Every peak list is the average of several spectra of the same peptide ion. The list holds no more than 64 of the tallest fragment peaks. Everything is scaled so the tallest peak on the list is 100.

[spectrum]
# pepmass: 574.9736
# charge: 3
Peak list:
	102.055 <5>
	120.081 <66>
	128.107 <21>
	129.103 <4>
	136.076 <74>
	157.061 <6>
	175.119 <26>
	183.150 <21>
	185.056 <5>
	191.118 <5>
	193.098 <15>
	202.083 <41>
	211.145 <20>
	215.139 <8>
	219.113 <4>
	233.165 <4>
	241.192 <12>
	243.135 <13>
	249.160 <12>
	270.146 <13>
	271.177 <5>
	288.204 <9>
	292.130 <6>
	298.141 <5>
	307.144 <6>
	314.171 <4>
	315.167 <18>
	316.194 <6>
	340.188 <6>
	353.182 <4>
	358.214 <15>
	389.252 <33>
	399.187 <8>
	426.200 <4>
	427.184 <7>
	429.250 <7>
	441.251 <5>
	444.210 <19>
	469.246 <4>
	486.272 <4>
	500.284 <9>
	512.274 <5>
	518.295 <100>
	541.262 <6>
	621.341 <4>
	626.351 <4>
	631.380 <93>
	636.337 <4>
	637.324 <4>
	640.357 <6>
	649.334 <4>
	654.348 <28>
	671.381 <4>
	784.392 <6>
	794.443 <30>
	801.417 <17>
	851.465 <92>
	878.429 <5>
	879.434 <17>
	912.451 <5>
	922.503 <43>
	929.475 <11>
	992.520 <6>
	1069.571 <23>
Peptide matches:
1. SNLEPLFAGYIETLR, 0.99
Elemental formula: C79H123N19O24; Protein: Keratin, type II cuticular Hb3 (KRT83, P78385); Position in protein: 154-168; Species: Homo sapiens; Residues whose order the peaks leave open: S1-N2
Annotated peaks:
- 102.06: immonium E
- 120.08: immonium F
- 136.08: immonium Y
- 175.12: y_1
- 183.15: internal-PL-CO
- 185.06: b_2-NH3
- 191.12: internal-FA-CO
- 202.08: b_2
- 211.15: internal-PL
- 215.14: internal-TL
- 219.11: internal-FA
- 243.14: internal-LE
- 271.18: y_2-NH3
- 288.20: y_2
- 292.13: internal-AGY
- 298.14: b_3-NH3
- 315.17: b_3
- 316.19: y_5++
- 340.19: internal-LEP
- 358.21: internal-PLF
- 389.25: y_3
- 426.20: b_4-H2O
- 427.18: b_4-NH3
- 429.25: internal-PLFA
- 444.21: b_4
- 486.27: internal-PLFAG
- 500.28: y_4-H2O
- 518.30: y_4
- 541.26: b_5
- 626.35: a_6
- 631.38: y_5
- 636.34: b_6-H2O
- 637.32: b_6-NH3
- 640.36: y_11++
- 649.33: internal-PLFAGY
- 654.35: b_6
- 784.39: b_7-NH3
- 794.44: y_6
- 801.42: b_7
- 851.47: y_7
- 912.45: b_9-NH3
- 922.50: y_8
- 929.48: b_9
- 1069.57: y_9

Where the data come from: Organism(s): Homo sapiens. Note that fragmentation was by HCD.